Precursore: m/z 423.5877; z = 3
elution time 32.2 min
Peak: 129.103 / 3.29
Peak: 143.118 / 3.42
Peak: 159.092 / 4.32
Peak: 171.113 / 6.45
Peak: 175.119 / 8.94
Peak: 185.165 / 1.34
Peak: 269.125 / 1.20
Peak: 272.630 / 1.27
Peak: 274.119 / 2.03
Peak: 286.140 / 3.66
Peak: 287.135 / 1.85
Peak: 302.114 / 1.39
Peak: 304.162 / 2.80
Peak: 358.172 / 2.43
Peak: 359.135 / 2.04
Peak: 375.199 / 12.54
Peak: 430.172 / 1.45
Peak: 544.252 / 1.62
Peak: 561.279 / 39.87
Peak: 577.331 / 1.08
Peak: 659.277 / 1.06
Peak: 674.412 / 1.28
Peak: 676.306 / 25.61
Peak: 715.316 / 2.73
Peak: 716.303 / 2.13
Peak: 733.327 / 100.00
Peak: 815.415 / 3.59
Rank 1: VLIKPLEAEEK (confidence 60%)
Peak assignments:
Peak: 129.103 / 3.29 [y1-H2O]
Peak: 143.118 / 3.42 [?]
Peak: 159.092 / 4.32 [?]
Peak: 171.113 / 6.45 [?]
Peak: 175.119 / 8.94 [?]
Peak: 185.165 / 1.34 [a2]
Peak: 269.125 / 1.20 [?]
Peak: 272.630 / 1.27 [?]
Peak: 274.119 / 2.03 [?]
Peak: 286.140 / 3.66 [?]
Peak: 287.135 / 1.85 [?]
Peak: 302.114 / 1.39 [?]
Peak: 304.162 / 2.80 [?]
Peak: 358.172 / 2.43 [?]
Peak: 359.135 / 2.04 [?]
Peak: 375.199 / 12.54 [?]
Peak: 430.172 / 1.45 [?]
Peak: 544.252 / 1.62 [?]
Peak: 561.279 / 39.87 [?]
Peak: 577.331 / 1.08 [?]
Peak: 659.277 / 1.06 [?]
Peak: 674.412 / 1.28 [?]
Peak: 676.306 / 25.61 [?]
Peak: 715.316 / 2.73 [?]
Peak: 716.303 / 2.13 [?]
Peak: 733.327 / 100.00 [?]
Peak: 815.415 / 3.59 [y7]
Looks chimeric with: IGDWAER, 2+, precursor 423.71. Ions: b2 = 171.113, y1 = 175.119, b3 = 286.140, y2 = 304.162, y3 = 375.199, y4 = 561.279, y5 = 676.306, y6 = 733.327

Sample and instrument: Source organism: Moorella thermoacetica ATCC 39073. The digest was prepared with trypsin. Measured on Orbitrap Fusion Lumos (HCD).